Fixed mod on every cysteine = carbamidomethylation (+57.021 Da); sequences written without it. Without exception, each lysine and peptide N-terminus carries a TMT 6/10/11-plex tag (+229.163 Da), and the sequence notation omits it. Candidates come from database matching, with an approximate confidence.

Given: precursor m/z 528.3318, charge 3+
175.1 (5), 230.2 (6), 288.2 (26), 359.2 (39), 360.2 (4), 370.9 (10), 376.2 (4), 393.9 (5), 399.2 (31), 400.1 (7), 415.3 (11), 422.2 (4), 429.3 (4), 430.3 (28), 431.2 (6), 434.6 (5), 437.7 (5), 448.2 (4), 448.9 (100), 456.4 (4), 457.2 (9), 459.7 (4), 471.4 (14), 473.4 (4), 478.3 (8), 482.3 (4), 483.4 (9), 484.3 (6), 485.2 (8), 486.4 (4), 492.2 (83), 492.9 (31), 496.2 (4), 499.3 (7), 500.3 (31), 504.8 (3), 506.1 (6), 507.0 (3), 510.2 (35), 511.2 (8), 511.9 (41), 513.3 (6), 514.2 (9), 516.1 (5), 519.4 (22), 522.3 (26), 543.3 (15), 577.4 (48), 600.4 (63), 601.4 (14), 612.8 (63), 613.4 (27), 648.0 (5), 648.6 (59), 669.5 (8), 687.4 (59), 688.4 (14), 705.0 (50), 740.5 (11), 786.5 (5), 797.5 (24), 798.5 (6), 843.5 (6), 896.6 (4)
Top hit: VAIVGAGVSGLAAIR
Probability correct: 0.45
Also possible: VAVIGAGVSGLAAIR (0.45)
The evidence is split between these peptides.
Neutral mass: 1581.974 Da
Peak assignments for the first candidate:
ion	m/z
y1	175.1
y2	288.2
y3	359.2
y3+i	360.2
b6(2+)	370.9
y8(2+)	393.9
b7(2+)	399.2
y9(2+)	422.2
y4	430.3
y4+i	431.2
b8(2+)	448.9
b9-H2O(2+)	483.4
y11(2+)	486.4
b9(2+)	492.2
b10-H2O(2+)	511.9
b3	513.3
precursor-H2O(3+)	522.3
y5	543.3
b11(2+)	577.4
y6	600.4
y6+i	601.4
b12(2+)	612.8
b13(2+)	648.6
b5	669.5
y7	687.4
y7+i	688.4
b14(2+)	705.0
b6	740.5
y8	786.5
b7	797.5
b7+i	798.5
y9	843.5
b8	896.6

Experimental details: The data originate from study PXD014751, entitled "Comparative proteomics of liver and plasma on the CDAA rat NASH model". The specimen is from Rattus norvegicus. Recorded for this sample: strain: Han Wistar (RjHan:WI); time: 12 weeks on diet; diet: CDAA and CSAA animals mixed in one TMT plex. Protein cleavage by trypsin. Instrument: Orbitrap Fusion Lumos (fragmentation by CID). Low-resolution MS/MS; allow 0.5 m/z on fragment masses.